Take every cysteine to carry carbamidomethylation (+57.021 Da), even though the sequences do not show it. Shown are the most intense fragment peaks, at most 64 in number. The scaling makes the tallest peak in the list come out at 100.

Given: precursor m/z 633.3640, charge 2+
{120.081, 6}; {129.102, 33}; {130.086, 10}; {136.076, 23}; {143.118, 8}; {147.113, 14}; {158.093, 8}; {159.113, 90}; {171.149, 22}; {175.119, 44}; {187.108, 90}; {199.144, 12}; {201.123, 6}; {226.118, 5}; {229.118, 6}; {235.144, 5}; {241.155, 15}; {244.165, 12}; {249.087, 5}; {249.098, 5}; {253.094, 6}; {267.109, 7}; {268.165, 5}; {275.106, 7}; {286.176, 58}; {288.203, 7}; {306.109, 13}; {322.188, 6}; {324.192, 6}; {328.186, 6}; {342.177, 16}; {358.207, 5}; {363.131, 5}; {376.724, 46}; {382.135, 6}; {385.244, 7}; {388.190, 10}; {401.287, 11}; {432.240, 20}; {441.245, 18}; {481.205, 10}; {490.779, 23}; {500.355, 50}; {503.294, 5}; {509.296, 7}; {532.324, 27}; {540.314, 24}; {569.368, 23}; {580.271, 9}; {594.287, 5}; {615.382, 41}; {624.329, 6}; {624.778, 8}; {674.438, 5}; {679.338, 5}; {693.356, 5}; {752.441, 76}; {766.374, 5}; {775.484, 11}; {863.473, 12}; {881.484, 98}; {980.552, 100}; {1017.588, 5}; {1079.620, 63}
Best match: SVVVEHDVLLR
Conf.: 99%
Not ruled out: none
PTMs: none | Theoretical neutral mass: 1264.7139 Da | Precursor error: -0.4 ppm | Bonds covered: 9 of 10 | Protein match: Mucin-17 (MUC17, Q685J3) | Protein's organism: Homo sapiens | Measured neutral mass: 1264.713 Da | Residues whose order the peaks leave open: S1-V2
Peak annotations:
{120.081, 6} "?"; {129.102, 33} "?"; {130.086, 10} "?"; {136.076, 23} "?"; {143.118, 8} "?"; {147.113, 14} "?"; {158.093, 8} "y1-NH3"; {159.113, 90} "a2"; {171.149, 22} "int. VV-CO"; {175.119, 44} "y1"; {187.108, 90} "b2"; {199.144, 12} "int. VV"; {201.123, 6} "int. VE-CO"; {226.118, 5} "?"; {229.118, 6} "int. VE"; {235.144, 5} "?"; {241.155, 15} "?"; {244.165, 12} "?"; {249.087, 5} "?"; {249.098, 5} "int. EH-H2O"; {253.094, 6} "int. HD"; {267.109, 7} "int. EH"; {268.165, 5} "b3-H2O"; {275.106, 7} "?"; {286.176, 58} "b3"; {288.203, 7} "y2"; {306.109, 13} "?"; {322.188, 6} "?"; {324.192, 6} "?"; {328.186, 6} "int. VVE"; {342.177, 16} "?"; {358.207, 5} "?"; {363.131, 5} "?"; {376.724, 46} "y6^2"; {382.135, 6} "int. EHD"; {385.244, 7} "b4"; {388.190, 10} "?"; {401.287, 11} "y3"; {432.240, 20} "y7-H2O^2"; {441.245, 18} "y7^2"; {481.205, 10} "int. VEHD"; {490.779, 23} "y8^2"; {500.355, 50} "y4"; {503.294, 5} "?"; {509.296, 7} "?"; {532.324, 27} "?"; {540.314, 24} "y9^2"; {569.368, 23} "?"; {580.271, 9} "?"; {594.287, 5} "?"; {615.382, 41} "y5"; {624.329, 6} "?"; {624.778, 8} "?"; {674.438, 5} "?"; {679.338, 5} "?"; {693.356, 5} "?"; {752.441, 76} "y6"; {766.374, 5} "b7"; {775.484, 11} "?"; {863.473, 12} "y7-H2O"; {881.484, 98} "y7"; {980.552, 100} "y8"; {1017.588, 5} "?"; {1079.620, 63} "y9"

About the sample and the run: The origin of the sample is Homo sapiens. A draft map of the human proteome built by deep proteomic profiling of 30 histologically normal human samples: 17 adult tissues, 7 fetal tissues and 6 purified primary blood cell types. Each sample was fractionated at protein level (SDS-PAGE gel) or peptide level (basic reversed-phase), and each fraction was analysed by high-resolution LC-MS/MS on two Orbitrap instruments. Recorded for this sample: clinical group: histologically normal; time: fetal; material: gut; extract: basic reversed-phase peptide fractionation; method: basic reversed-phase fractionation, LTQ Orbitrap Elite; fraction: 06. Peptides were fragmented with HCD.